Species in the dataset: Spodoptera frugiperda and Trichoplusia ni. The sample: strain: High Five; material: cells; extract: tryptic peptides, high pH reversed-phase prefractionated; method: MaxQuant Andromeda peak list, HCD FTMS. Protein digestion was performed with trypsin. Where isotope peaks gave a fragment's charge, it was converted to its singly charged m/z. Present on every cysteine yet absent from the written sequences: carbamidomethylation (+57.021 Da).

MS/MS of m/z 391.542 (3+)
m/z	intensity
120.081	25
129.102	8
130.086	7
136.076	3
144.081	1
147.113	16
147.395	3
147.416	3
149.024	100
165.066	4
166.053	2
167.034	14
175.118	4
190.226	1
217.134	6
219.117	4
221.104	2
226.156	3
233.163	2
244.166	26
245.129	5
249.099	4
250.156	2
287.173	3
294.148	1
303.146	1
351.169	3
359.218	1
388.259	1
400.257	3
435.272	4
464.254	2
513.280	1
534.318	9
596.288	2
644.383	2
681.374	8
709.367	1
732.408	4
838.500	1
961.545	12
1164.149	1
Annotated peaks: [(120.081, "F immonium"), (129.102, "y1-H2O"), (130.086, "y1-NH3"), (136.076, "Y immonium"), (147.113, "y1"), (287.173, "y3-CH4SO"), (294.148, "y2"), (351.169, "y3"), (400.257, "y4-CH4SO"), (464.254, "y4"), (513.280, "y8^2"), (596.288, "b4"), (681.374, "a5"), (709.367, "b5"), (961.545, "y8-CH4SO")]
Top hit: FYREILGM(ox)K (prob. 99%)
Chemical formula: C54H85N13O14S | Explained intensity: 31% | Bond coverage: 6 of 8 | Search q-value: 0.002 | Measured neutral mass: 1171.604 Da